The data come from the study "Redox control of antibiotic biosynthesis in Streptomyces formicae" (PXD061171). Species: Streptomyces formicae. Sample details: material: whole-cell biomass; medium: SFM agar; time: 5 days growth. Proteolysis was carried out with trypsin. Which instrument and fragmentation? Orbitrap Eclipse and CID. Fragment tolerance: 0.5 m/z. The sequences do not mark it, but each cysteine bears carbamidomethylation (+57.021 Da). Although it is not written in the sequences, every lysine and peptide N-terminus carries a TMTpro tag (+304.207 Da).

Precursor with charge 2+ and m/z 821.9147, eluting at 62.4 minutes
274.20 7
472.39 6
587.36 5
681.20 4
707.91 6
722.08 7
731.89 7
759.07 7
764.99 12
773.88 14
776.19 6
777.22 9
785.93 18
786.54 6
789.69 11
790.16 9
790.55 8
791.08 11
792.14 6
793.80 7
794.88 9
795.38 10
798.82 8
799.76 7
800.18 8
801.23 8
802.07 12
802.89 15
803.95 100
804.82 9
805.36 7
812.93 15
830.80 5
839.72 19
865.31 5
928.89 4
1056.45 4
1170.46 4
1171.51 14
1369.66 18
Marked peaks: y2 = 274.20; precursor-H2O++ = 812.93; y7 = 865.31; b10 = 1369.66
Putative peptide: EGATDYIEADVR (0.60)
Precursor neutral mass: 1641.815 Da